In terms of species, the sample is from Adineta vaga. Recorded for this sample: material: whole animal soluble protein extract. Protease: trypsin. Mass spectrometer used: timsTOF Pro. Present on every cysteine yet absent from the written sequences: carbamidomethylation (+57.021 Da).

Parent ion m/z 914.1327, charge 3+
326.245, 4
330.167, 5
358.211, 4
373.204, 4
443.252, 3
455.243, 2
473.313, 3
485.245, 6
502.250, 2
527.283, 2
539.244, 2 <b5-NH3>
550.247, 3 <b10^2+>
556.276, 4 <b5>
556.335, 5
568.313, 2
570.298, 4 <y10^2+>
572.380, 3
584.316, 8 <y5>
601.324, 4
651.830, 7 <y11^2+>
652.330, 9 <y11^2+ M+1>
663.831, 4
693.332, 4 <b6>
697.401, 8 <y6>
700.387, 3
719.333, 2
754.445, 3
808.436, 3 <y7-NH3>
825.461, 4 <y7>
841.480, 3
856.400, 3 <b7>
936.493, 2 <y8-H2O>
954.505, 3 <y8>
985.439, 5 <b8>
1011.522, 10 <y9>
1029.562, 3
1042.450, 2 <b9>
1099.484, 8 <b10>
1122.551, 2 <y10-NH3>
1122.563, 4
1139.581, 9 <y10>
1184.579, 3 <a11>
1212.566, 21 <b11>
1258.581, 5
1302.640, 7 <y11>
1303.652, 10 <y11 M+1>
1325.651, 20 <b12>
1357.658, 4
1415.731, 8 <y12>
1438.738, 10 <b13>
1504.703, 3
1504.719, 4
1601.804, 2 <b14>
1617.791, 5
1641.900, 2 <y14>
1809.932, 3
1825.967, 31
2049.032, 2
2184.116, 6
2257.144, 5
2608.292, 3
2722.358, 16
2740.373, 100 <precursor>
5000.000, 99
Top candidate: (+42.01)-SINQAHYEGGLLLYQGEQIVNHSK (almost certain)
Formula: C121H186N34O39; Error: +5.3 ppm; Measured neutral mass: 2739.376 Da